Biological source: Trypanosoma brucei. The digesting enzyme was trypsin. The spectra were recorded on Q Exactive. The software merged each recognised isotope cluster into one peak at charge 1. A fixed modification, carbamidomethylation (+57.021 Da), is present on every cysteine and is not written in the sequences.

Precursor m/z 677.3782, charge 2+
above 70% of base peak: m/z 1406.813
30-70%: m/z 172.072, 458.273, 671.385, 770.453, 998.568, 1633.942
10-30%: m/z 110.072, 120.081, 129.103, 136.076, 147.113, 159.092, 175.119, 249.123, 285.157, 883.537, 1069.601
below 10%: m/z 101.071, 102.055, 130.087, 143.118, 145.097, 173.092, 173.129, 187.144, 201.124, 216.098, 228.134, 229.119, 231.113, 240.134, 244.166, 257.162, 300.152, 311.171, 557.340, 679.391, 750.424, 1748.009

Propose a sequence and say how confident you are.
GNIADLVNVPSVR
ID confidence: confident, 99%
Other possibilities: none found

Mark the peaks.
172.07 [b2], 175.12 [y1], 201.12 [internal DL-CO], 228.13 [internal NI], 229.12 [internal DL], 257.16 [a3], 285.16 [b3], 311.17 [internal NVP], 458.27 [y4], 557.34 [y5], 671.39 [y6], 770.45 [y7], 883.54 [y8], 998.57 [y9], 1069.60 [y10]

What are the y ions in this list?
y1, y4, y5, y6, y7, y8, y9 and y10.

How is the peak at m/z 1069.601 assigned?
m/z 1069.601 is identified as y10, representing the last 10 residues (ADLVNVPSVR), charge 1+.

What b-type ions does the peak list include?
b2 and b3.

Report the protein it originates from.
Cytosolic leucyl aminopeptidase, putative (Tb08.28F14.550, Q57W67), residues 479 to 491.